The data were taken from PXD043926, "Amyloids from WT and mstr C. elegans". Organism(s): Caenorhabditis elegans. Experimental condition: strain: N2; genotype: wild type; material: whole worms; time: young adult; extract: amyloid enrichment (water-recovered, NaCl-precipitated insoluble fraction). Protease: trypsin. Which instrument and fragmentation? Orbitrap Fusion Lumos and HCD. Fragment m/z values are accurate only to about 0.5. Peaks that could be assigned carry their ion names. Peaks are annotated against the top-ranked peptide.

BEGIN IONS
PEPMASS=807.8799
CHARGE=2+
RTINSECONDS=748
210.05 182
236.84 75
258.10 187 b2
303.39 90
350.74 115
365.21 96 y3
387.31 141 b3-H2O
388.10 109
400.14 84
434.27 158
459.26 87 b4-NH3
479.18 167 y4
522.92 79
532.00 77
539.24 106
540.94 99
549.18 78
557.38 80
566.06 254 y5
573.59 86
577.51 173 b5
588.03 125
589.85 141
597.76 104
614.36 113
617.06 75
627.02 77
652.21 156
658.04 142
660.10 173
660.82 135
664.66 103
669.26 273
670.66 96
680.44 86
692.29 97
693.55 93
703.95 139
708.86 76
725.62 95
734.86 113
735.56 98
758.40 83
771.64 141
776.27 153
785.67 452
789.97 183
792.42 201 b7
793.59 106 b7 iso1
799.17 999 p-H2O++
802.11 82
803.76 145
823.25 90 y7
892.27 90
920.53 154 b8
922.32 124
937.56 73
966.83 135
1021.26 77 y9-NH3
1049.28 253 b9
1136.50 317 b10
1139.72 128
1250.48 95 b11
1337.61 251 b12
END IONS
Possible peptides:
* TRFATSQQESNSMK - 99%
PTMs: none
Chemical formula: C65H107N21O25S
Calculated mass: 1613.7468 Da
Intensity explained: 39%
Bonds covered: 8 of 13
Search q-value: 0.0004
Species: Caenorhabditis elegans
Precursor neutral mass: 1613.745 Da